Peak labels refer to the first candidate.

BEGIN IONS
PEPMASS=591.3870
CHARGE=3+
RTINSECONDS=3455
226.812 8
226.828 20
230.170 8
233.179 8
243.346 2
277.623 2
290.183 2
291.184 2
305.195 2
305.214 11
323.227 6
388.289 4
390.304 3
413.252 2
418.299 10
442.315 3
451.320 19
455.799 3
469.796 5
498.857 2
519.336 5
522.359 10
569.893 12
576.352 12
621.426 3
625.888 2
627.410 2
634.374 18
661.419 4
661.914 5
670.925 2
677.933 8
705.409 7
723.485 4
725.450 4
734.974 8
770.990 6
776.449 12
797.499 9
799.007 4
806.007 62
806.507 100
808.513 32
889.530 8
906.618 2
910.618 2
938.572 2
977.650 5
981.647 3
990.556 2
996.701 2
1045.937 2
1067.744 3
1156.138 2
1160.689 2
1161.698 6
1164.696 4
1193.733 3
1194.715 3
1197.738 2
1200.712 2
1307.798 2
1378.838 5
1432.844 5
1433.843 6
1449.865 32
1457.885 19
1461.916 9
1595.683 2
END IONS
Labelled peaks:
intact tag: 305.214
a1: 390.304
b1: 418.299
y2^2: 442.315
y1: 451.320
y3^2: 498.857
y5^2: 569.893
y6^2: 627.410
b3: 634.374
b7^2: 661.419
y7^2: 677.933
b4: 705.409
b5: 776.449
b6: 889.530
y3: 996.701
y4: 1067.744
Peptide: (+304.21)-LTDAAIK(+304.21)K(+304.21), 0.99
Modified residues: a TMTpro tag on the N-terminus, a TMTpro tag on K7 and a TMTpro tag on K8
Chemical formula: C62[13C]21H145N13[15N]6O21
Mass error: +0.1 ppm
Bonds covered: 7 of 7
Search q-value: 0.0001
Observed mass: 1771.139 Da
Residues the ladder does not order: none

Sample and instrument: The peptides come from proteins digested with trypsin. The measurements were made on Orbitrap Fusion Lumos.